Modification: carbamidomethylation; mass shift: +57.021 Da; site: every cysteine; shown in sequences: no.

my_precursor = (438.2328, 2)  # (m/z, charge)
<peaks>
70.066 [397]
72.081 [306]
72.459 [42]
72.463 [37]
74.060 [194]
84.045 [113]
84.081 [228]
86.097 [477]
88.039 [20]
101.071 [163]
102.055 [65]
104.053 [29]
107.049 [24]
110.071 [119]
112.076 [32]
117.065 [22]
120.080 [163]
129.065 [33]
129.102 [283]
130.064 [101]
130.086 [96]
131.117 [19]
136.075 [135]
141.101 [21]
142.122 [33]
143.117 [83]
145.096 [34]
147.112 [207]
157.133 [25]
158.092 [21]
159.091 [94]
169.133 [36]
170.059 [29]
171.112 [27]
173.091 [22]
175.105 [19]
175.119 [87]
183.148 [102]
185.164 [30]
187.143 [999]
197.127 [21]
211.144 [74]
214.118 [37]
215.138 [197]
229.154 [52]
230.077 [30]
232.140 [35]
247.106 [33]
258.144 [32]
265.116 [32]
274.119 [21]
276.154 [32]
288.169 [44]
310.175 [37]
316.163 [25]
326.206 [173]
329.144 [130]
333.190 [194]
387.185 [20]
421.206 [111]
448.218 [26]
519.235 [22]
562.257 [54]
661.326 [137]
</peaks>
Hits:
1) TLVNDWK [almost certain, 99%]
Formula: C40H62N10O12
Theoretical neutral mass: 874.4549 Da
Explained intensity: 57%
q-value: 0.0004
Protein match: Putative Oligoendopeptidase F (NITMOv2_3603, A0A0K2GGB6)
Order not fixed by the main ion series: T1-L2
Identified fragments: 187.143 is a2; 86.097 is immonium L/I; 72.081 is immonium V; 129.102 is y1-H2O; 84.081 is immonium K-NH3; 147.112 is y1; 215.138 is b2; 74.060 is a1; 333.190 is y2; 661.326 is y5; 329.144 is int(VND); 130.086 is y1-NH3; 159.091 is immonium W; 562.257 is y4; 214.118 is int(VN); 230.077 is int(ND); 448.218 is y3; 316.163 is y2-NH3; 197.127 is b2-H2O; 88.039 is immonium D

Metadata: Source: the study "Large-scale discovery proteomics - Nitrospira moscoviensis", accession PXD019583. The sample analysed here came from Nitrospira moscoviensis. Sample conditions: run type: fraction series; strain: M-1; genome: NZ_CP011801.1; material: cells; medium: NOB mineral salts medium with nitrite; setting: membrane bioreactor, steady state; extract: soluble protein fraction, high pH reversed-phase fractionated; fraction: high pH fraction 3. Proteins were cut into peptides with trypsin. Acquisition was done on Q Exactive.